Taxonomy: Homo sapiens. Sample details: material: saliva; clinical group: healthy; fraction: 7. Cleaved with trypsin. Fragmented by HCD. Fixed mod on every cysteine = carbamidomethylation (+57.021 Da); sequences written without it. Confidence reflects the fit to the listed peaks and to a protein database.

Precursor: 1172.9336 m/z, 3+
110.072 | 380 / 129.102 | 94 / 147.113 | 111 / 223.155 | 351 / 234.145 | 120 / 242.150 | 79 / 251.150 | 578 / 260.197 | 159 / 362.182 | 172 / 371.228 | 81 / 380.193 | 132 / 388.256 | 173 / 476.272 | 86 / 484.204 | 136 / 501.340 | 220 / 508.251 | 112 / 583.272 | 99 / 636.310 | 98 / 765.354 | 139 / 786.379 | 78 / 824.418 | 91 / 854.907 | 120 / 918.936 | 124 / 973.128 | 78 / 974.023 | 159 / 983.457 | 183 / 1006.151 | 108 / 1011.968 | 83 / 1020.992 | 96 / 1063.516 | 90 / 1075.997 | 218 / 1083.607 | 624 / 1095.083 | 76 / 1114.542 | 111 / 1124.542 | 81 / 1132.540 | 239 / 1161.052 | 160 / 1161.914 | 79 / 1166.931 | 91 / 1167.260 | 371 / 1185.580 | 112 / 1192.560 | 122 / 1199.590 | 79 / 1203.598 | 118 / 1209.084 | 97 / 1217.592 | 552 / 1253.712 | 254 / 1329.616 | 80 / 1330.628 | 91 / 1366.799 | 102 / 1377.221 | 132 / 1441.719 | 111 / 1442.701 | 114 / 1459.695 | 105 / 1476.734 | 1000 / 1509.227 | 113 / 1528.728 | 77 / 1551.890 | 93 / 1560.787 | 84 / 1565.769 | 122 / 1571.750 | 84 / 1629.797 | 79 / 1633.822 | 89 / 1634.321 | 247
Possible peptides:
1. HLEQQEGQLEHLEHQEGQLGLPEQ[Deamidated]QVLQLK [tentative, 50%]
2. HLEQQEGQLEHLEHQEGQLGLPEQQ[Deamidated]VLQLK [tentative, 50%]
Protein match: Involucrin (IVL, P07476)
Taxon: Homo sapiens
Interpreted peaks (top candidate): 1083.607 (y9), 251.150 (b2), 1217.592 (b21 2+), 110.072 (immonium H), 1167.260 (precursor-NH3 3+), 223.155 (a2), 1253.712 (y11), 1634.321 (y28 2+ iso1), 1132.540 (b19 2+), 501.340 (y4), 1075.997 (b18 2+), 983.457 (b16 2+), 388.256 (y3), 362.182 (b3-H2O), 1161.052 (b20 2+), 260.197 (y2), 765.354 (b6), 484.204 (int(PEQ[Deamidated]Q)), 380.193 (b3), 918.936 (b15 2+), 1192.560 (b10), 854.907 (b14 2+), 1442.701 (b12), 508.251 (b4), 147.113 (y1), 1366.799 (y12), 583.272 (int(PEQ[Deamidated]QV)), 636.310 (b5), 1209.084 (b21-NH3 2+), 129.102 (y1-H2O), 1166.931 (precursor-H2O 3+), 1330.628 (b11 iso1), 1063.516 (b9), 1633.822 (y28 2+), 1560.787 (y27-NH3 2+), 1571.750 (b13), 1011.968 (b17 2+), 371.228 (y3-NH3), 1329.616 (b11), 242.150 (int(QL)), 786.379 (b13 2+)